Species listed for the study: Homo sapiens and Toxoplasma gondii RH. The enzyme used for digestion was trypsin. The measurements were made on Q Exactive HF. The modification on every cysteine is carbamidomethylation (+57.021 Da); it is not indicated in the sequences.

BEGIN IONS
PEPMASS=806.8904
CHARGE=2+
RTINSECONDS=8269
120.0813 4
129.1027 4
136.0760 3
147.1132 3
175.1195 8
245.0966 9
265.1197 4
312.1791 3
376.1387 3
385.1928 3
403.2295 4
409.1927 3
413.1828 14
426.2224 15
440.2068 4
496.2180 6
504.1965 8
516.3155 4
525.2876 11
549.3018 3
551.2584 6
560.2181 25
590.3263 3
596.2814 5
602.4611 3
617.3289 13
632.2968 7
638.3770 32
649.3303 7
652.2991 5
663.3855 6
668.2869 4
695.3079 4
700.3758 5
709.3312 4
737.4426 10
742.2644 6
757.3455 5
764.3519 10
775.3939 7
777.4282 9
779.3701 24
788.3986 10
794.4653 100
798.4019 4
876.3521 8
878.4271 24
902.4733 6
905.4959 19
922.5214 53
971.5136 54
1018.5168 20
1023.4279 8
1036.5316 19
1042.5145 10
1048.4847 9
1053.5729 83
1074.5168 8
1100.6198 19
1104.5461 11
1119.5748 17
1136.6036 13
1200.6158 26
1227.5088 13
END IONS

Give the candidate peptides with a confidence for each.
(pyro)-QGFPM(ox)MQGVLVNHR
Conf.: firm
Other candidates: nothing close

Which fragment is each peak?
794.47 = y7+ | 1053.57 = y9+ | 922.52 = y8+ | 638.38 = y5+ | 560.22 = b5+ | 1036.53 = y9-NH3+ | 905.50 = y8-NH3+ | 426.22 = y3+ | 413.18 = b4+ | 617.33 = y11-CH4SO++ | 1136.60 = y10-CH4SO+ | 525.29 = y4+ | 737.44 = y6+ | 245.10 = PM(ox) internal | 175.12 = y1+ | 504.20 = PM(ox)MQ internal | 649.33 = y11++ | 496.22 = b5-CH4SO+ | 120.08 = Imm-F | 312.18 = y2+ | 409.19 = y3-NH3+ | 376.14 = PM(ox)M internal

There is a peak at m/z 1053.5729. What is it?
mz=1053.5729; ion=y9+; description=the last 9 residues (MQGVLVNHR), charge 1+

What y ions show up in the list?
y1, y2, y3, y4, y5, y6, y7, y8, y9 and y11.